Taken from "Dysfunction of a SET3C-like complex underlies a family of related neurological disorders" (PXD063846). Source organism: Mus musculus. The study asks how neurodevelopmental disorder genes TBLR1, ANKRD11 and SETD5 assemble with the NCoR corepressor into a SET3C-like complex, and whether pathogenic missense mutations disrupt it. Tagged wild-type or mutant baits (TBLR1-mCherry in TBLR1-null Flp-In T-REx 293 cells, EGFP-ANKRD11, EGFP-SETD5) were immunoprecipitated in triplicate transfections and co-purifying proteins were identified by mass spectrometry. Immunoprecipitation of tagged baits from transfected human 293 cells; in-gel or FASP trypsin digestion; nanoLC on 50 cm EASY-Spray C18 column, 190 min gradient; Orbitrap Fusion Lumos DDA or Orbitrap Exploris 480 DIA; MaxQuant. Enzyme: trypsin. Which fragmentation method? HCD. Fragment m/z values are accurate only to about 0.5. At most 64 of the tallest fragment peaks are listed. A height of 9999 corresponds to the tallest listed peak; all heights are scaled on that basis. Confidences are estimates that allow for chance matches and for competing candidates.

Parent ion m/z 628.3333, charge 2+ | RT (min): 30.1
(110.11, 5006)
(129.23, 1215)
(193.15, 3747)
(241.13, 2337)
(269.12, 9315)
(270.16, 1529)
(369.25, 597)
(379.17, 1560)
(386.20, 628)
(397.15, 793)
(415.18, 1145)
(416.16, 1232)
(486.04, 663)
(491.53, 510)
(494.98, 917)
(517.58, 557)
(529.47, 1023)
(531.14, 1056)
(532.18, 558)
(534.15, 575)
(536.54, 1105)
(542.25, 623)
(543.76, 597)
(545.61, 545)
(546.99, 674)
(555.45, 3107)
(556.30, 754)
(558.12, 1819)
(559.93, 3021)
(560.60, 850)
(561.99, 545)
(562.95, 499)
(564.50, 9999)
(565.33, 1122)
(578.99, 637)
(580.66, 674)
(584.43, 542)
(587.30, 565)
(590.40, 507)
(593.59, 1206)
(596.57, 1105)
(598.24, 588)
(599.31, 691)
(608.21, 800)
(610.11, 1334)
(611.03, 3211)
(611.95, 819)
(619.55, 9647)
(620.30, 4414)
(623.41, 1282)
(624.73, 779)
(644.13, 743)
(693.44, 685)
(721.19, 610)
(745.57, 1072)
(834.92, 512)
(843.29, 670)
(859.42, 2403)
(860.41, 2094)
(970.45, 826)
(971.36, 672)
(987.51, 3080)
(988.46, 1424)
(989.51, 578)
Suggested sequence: HMQNSEIIRK
How sure: 0.99
Also possible: none
Modified residues: none | Precursor error: +1.4 ppm | Intensity explained: 44% | Backbone bonds with an ion: 8 of 9 | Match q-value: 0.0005 | From protein: Cohesin subunit SA-2 (Stag2, O35638) | Protein positions: 138-147 | Neutral mass: 1254.652 Da | Order not shown by the fragments: I8-R9
Peak identities: 241.13 = a2 | 269.12 = b2 | 369.25 = a3 | 379.17 = b3-H2O | 397.15 = b3 | 416.16 = y3 | 529.47 = y4 | 555.45 = b9^2 | 559.93 = y9^2 | 598.24 = b5 | 619.55 = precursor-H2O^2 | 620.30 = precursor-NH3^2 | 745.57 = y6 | 859.42 = y7 | 970.45 = y8-NH3 | 987.51 = y8 | 988.46 = y8+i